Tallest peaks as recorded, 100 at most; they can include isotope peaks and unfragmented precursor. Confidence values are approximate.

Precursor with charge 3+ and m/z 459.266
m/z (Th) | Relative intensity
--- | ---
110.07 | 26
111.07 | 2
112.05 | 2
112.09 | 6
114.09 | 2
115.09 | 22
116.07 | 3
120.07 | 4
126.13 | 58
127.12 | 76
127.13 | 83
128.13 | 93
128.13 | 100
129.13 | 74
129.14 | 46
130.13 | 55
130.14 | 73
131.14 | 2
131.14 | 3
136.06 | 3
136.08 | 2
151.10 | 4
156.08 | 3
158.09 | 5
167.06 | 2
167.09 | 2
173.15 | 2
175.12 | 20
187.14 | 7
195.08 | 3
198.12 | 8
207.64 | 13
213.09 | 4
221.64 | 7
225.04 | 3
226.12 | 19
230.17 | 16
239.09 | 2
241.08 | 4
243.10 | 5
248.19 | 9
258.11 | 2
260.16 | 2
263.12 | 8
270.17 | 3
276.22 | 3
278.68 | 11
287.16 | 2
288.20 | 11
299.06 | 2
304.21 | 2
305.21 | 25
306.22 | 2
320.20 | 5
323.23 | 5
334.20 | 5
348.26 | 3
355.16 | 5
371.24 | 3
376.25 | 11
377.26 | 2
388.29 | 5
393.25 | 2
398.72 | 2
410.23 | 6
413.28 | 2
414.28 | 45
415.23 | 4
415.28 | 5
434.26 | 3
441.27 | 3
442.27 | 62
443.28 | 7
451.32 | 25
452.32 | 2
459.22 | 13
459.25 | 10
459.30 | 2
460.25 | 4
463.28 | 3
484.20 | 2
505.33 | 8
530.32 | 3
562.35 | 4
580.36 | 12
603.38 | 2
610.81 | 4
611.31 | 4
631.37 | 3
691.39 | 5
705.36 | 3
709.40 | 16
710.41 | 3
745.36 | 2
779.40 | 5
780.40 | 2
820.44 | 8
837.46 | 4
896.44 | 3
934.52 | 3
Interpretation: TQVLQPEEK[+304.2071] (prob. 0.65); TQVLPQEEK[+304.2071] (prob. 0.20)
The peaks leave doubt about the order of one residue pair.
Neutral mass: 1374.776 Da
Annotated peaks under the best match: [(126.13, "reporter"), (127.12, "reporter"), (127.13, "reporter"), (128.13, "reporter"), (128.13, "reporter"), (129.13, "reporter"), (129.14, "reporter"), (130.13, "reporter"), (130.14, "reporter"), (131.14, "reporter"), (131.14, "reporter"), (213.09, "b2-NH3"), (305.21, "cleaved tag"), (306.22, "cleaved tag isotope"), (355.16, "internal QPE"), (451.32, "y1"), (452.32, "y1 isotope"), (484.20, "internal QPEE"), (562.35, "y2-H2O"), (580.36, "y2"), (691.39, "y3-H2O"), (709.40, "y3"), (710.41, "y3 isotope"), (779.40, "b7-NH3"), (780.40, "b7-NH3 isotope"), (934.52, "y5")]

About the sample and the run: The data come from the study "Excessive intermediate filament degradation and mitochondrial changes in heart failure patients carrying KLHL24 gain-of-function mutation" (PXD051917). Source organism: Homo sapiens. The digestion used trypsin. Setup: Orbitrap Exploris 480, HCD.